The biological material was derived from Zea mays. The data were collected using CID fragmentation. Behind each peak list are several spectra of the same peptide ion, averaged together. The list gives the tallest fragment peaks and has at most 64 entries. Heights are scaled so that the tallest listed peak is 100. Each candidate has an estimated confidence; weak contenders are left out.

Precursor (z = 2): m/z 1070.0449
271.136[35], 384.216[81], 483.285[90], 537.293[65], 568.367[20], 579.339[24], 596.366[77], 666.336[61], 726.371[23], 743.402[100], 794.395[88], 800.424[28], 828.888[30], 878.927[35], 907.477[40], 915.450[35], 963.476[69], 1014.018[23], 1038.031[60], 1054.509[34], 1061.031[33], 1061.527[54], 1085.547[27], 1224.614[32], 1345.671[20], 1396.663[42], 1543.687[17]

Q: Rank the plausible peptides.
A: NVGIVLM[Oxidation]GDGLM[Oxidation]IQEGSFVK (very strong, 99%)

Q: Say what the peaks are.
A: b7 743.402 | b5 483.285 | y7 794.395 | b4 384.216 | b6 596.366 | y18²⁺ 963.476 | y5 537.293 | y6 666.336 | prec-CH4SO²⁺ 1038.031 | prec-NH3²⁺ 1061.527 | y13 1396.663 | y8 907.477 | b9 915.450 | b3 271.136 | y9 1054.509 | prec-H2O²⁺ 1061.031 | y11 1224.614 | y15²⁺ 828.888 | b8 800.424 | b11 1085.547 | b6-NH3 579.339 | b7-NH3 726.371 | a6 568.367 | b13 1345.671 | y14 1543.687

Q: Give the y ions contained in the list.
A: y5, y6, y7, y8, y9, y11, y13, y14, y15 and y18.